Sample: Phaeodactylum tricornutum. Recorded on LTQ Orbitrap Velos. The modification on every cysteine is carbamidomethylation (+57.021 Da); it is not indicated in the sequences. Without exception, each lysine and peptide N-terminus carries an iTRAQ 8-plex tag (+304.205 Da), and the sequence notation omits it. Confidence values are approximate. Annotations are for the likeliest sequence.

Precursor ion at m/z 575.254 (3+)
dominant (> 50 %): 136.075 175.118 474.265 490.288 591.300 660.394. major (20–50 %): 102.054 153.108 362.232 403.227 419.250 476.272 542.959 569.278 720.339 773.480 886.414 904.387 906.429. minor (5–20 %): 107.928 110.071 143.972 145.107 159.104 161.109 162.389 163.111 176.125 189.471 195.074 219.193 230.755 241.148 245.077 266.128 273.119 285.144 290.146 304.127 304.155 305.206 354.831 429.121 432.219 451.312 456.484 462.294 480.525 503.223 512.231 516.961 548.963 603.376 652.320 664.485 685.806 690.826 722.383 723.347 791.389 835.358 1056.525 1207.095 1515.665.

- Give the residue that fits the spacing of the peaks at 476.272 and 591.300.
  Gap 115.028: aspartate (D), residue mass 115.027.

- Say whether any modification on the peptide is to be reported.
  Yes. On the peptide: phosphorylation on S6.

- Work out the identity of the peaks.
  175.118 = y1 | 290.146 = y2 | 403.227 = y3 | 474.265 = y4 | 722.383 = y6 | 362.232 = b1 | 476.272 = b2 | 591.300 = b3 | 720.339 = b4 | 835.358 = b5 | 273.119 = y2-NH3 | 791.389 = y7-H3PO4 | 906.429 = y8-H3PO4 | 904.387 = b6-H3PO4 | 245.077 = DE internal | 102.054 = immonium E | 305.206 = tag ion | 176.125 = y1 iso1

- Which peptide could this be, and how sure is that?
  GNDEDS[Phospho]FTALDR (confidence 95%)